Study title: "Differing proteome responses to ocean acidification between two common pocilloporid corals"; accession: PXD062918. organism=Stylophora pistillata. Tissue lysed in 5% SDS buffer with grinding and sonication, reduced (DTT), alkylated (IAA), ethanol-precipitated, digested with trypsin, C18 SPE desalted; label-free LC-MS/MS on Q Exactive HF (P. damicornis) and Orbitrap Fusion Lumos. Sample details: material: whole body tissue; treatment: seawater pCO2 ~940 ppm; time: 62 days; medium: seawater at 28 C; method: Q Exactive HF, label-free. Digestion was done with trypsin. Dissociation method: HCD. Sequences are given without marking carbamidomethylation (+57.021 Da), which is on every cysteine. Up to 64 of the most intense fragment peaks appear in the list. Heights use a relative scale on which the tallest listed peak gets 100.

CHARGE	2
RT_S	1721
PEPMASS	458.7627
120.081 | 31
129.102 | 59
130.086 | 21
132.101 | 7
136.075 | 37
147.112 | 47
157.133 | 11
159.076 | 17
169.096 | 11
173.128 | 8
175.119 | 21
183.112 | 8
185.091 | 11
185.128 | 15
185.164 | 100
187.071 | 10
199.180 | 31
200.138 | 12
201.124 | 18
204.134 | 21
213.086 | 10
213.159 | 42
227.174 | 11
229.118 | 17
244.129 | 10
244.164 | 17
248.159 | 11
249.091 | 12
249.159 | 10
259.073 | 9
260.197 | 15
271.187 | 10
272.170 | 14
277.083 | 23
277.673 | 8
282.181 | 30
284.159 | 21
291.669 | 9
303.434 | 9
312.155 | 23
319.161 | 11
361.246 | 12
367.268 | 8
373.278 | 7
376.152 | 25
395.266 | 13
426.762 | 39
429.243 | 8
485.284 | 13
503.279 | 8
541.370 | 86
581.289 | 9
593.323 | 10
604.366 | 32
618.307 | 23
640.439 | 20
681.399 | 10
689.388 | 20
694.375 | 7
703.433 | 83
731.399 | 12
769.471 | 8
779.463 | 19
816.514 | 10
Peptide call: M[Oxidation]EVPALIK
Estimated confidence: 99%
Competing matches: nothing close
Modifications: oxidation on M1
Molecular formula: C41H73N9O12S
Share of listed intensity explained: 36%
Bonds covered: 6 of 7
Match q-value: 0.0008
From protein: Putative glutathione S-transferase 5 (gst-5, A0A2B4RHI9)
Organism: Stylophora pistillata
Measured neutral mass: 915.511 Da
Order not shown by the fragments: P4-A5
Interpreted peaks: 129.10 y1-H2O; 130.09 y1-NH3; 147.11 y1; 213.09 b2-CH4SO; 249.09 a2; 259.07 b2-H2O; 260.20 y2; 271.19 y5++; 277.08 b2; 282.18 PAL internal; 312.16 b3-CH4SO; 373.28 y3; 376.15 b3; 395.27 PALI internal; 426.76 precursor-CH4SO++; 541.37 y5; 593.32 b6-CH4SO; 640.44 y6; 769.47 y7